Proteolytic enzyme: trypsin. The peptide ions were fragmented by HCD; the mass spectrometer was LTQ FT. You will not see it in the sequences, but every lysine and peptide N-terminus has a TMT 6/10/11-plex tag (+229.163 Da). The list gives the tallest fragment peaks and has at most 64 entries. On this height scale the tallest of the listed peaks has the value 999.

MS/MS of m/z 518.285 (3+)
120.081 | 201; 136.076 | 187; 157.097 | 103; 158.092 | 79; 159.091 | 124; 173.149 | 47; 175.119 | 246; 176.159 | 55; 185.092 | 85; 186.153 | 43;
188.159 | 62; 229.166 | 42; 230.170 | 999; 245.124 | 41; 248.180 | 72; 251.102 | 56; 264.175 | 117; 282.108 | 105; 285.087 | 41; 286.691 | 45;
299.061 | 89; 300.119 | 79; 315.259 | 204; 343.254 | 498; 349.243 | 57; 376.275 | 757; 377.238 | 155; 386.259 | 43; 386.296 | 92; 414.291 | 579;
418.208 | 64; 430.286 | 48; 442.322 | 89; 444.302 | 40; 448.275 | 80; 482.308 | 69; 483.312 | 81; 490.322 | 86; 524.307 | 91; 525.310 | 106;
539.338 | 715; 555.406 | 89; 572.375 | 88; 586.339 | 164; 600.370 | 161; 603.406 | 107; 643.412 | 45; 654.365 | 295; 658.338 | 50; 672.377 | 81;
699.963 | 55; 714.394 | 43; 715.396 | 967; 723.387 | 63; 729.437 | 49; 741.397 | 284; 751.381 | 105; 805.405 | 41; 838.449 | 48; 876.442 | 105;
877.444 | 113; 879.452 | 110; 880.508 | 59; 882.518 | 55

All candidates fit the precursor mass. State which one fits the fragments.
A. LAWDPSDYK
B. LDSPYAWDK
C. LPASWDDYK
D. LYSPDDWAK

Chosen: A (LAWDPSDYK). b and y ions with a match: 9 for A, 2 for B, 4 for C and 2 for D.

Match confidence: very high
Fragment assignments:
- 376.275: y1+
- 539.338: y2+
- 654.365: y3+
- 741.397: y4+
- 838.449: y5+
- 343.254: b1+
- 414.291: b2+
- 600.370: b3+
- 715.396: b4+
- 723.387: y4-H2O+
- 315.259: a1+
- 386.296: a2+
- 572.375: a3+
- 157.097: int PS-CO
- 185.092: int PS
- 282.108: int DPS-H2O
- 300.119: int DPS
- 136.076: imm. Y
- 159.091: imm. W
- 230.170: whole tag